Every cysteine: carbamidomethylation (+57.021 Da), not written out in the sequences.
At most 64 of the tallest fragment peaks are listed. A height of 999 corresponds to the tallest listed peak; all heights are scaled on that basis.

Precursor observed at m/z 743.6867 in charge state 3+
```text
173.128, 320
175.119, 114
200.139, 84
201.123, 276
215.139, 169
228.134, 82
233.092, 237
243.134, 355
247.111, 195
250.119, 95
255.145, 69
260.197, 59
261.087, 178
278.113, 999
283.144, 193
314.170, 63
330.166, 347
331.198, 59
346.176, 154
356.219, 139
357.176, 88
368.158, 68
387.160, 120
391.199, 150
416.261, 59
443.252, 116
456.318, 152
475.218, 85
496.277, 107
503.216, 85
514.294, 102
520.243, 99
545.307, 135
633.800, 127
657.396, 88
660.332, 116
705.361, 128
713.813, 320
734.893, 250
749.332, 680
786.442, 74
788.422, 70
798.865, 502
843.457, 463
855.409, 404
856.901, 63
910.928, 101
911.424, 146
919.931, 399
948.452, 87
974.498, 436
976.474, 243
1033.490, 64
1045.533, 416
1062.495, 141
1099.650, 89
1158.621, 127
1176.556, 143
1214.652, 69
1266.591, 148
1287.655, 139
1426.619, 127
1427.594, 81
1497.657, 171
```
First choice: YNIELVACGFNCKDEQLR
Confidence in the match: very high, 99%
Competing matches: none in contention
Precursor mass error: +1.3 ppm; Explained intensity: 56%; Protein: Beta-ureidopropionase (PSYICH_LOCUS4799, A0A9P0G6J3); Residues: 50-67; Observed mass: 2228.038 Da
Peak assignments:
```text
173.128, 320 = ?
175.119, 114 = y1+
200.139, 84 = internal NI-CO
201.123, 276 = ?
215.139, 169 = internal IE-CO
228.134, 82 = internal NI
233.092, 237 = ?
243.134, 355 = internal IE
247.111, 195 = ?
250.119, 95 = a2+
255.145, 69 = ?
260.197, 59 = ?
261.087, 178 = b2-NH3+
278.113, 999 = b2+
283.144, 193 = ?
314.170, 63 = ?
330.166, 347 = ?
331.198, 59 = ?
346.176, 154 = ?
356.219, 139 = internal IEL
357.176, 88 = internal NIE
368.158, 68 = ?
387.160, 120 = ?
391.199, 150 = b3+
416.261, 59 = y3+
443.252, 116 = ?
456.318, 152 = ?
475.218, 85 = ?
496.277, 107 = ?
503.216, 85 = b4-NH3+
514.294, 102 = ?
520.243, 99 = b4+
545.307, 135 = y4+
633.800, 127 = y10++
657.396, 88 = ?
660.332, 116 = y5+
705.361, 128 = ?
713.813, 320 = y11++
734.893, 250 = ?
749.332, 680 = y12++
786.442, 74 = ?
788.422, 70 = y6+
798.865, 502 = y13++
843.457, 463 = ?
855.409, 404 = y14++
856.901, 63 = ?
910.928, 101 = y15-H2O++
911.424, 146 = y15-NH3++
919.931, 399 = y15++
948.452, 87 = y7+
974.498, 436 = ?
976.474, 243 = y16++
1033.490, 64 = y17++
1045.533, 416 = ?
1062.495, 141 = y8+
1099.650, 89 = ?
1158.621, 127 = ?
1176.556, 143 = ?
1214.652, 69 = ?
1266.591, 148 = y10+
1287.655, 139 = ?
1426.619, 127 = y11+
1427.594, 81 = ?
1497.657, 171 = y12+
```
Likely interfering peptide: SIELAMGENSPVLK/2 at m/z 744.39, with 201.12 [b2+] | 260.20 [y2+] | 330.17 [b3+] | 443.25 [b4+] | 456.32 [y4+] | 657.40 [y6+] | 843.46 [y8+] | 974.50 [y9+] | 1045.53 [y10+] | 1158.62 [y11+] | 1287.66 [y12+]

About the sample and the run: Sample organism: Psylliodes chrysocephalus. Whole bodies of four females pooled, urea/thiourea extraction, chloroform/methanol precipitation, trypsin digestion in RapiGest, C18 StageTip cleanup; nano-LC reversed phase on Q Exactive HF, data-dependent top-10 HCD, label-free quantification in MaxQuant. Experimental condition: material: whole body, adult females (pool of 4). Proteins were proteolysed with trypsin. Ion dissociation was performed by HCD.